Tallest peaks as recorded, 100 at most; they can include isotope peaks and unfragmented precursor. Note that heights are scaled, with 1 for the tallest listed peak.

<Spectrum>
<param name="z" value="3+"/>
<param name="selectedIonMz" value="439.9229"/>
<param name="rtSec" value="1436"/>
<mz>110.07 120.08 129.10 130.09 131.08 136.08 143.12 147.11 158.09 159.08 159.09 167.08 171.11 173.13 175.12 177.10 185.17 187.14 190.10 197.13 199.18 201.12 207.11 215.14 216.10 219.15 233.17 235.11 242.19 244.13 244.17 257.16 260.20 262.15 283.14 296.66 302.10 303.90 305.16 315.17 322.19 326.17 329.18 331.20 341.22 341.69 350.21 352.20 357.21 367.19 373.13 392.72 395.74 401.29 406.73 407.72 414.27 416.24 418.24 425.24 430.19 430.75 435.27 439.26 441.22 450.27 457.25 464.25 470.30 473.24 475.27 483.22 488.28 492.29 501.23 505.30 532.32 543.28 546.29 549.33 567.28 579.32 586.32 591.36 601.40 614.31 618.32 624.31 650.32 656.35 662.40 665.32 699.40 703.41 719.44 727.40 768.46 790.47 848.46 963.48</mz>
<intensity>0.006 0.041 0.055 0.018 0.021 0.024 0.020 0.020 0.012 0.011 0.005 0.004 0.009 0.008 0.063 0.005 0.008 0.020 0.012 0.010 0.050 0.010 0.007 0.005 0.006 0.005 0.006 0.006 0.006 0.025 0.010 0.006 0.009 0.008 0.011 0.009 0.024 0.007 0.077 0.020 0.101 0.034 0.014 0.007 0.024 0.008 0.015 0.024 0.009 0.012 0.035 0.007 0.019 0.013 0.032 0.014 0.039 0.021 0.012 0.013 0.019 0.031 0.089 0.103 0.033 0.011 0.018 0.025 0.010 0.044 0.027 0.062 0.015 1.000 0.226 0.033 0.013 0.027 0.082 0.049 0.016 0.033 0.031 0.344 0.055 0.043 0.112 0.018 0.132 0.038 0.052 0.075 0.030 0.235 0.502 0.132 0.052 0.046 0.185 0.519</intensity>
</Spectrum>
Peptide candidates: {"IIKDEGAVGLFR": "99%"}
PTMs: none | Chemical formula: C60H100N16O17 | Calculated mass: 1316.7452 Da | Mass error: +1.2 ppm | Intensity explained: 54% | Protein: Uncharacterized protein (PPAR00522_LOCUS8147, A0A6U0UXS4) | Precursor neutral mass: 1316.747 Da
Fragment annotation: {"492.29": "y4", "963.48": "y9", "591.36": "y5", "848.46": "y8", "727.40": "b7", "322.19": "y2", "435.27": "y3", "546.29": "y10++", "305.16": "y2-NH3", "175.12": "y1", "662.40": "y6", "199.18": "a2", "473.24": "y9-H2O++", "120.08": "immonium F", "656.35": "b6", "373.13": "DEGA internal", "699.40": "a7", "475.27": "y4-NH3", "244.13": "KD internal", "341.22": "AVGL internal", "302.10": "DEG internal", "143.12": "AV-CO internal", "430.19": "KDEG internal", "158.09": "y1-NH3", "418.24": "y3-NH3", "470.30": "b4", "357.21": "IKD internal", "171.11": "AV internal", "242.19": "IK internal"}

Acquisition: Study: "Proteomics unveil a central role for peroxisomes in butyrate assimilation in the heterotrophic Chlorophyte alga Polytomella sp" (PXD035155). The sample under study is from Polytomella sp. SAG 198.80. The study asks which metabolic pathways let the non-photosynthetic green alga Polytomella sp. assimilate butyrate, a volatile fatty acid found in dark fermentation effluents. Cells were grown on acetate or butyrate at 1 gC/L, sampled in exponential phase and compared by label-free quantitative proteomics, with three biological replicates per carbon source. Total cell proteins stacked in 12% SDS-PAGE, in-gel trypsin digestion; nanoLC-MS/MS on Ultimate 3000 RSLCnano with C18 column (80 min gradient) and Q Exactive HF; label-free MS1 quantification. Sample conditions: strain: SAG 198.80; material: cells; medium: HAP medium with acetate (1 gC/L); time: exponential growth phase. Cleavage enzyme: trypsin. The spectra were recorded on Q Exactive HF.